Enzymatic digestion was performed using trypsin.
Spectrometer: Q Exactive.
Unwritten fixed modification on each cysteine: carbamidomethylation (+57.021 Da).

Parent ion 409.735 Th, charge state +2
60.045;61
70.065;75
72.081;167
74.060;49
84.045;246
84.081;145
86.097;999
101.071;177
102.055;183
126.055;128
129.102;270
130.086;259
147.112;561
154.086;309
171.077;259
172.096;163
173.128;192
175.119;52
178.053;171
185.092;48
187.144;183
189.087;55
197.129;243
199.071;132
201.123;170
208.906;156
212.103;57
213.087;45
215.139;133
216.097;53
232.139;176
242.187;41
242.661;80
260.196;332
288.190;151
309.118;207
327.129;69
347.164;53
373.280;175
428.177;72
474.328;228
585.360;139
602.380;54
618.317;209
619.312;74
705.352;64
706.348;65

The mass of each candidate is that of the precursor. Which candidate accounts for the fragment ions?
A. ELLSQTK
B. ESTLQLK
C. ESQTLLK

C

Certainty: high
Identified fragments: 147.112 (y1), 260.196 (y2), 373.280 (y3), 474.328 (y4), 602.380 (y5), 129.102 (y1-H2O), 130.086 (y1-NH3), 242.187 (y2-H2O), 585.360 (y5-NH3), 199.071 (b2-H2O), 327.129 (b3-H2O), 428.177 (b4-H2O), 102.055 (a1), 189.087 (a2), 187.144 (internal-TL-CO), 197.129 (internal-TL-H2O), 215.139 (internal-TL), 216.097 (internal-SQ), 60.045 (imm. S), 74.060 (imm. T), 84.045 (imm. E-H2O), 84.081 (imm. K-NH3), 86.097 (imm. L/I), 101.071 (imm. Q)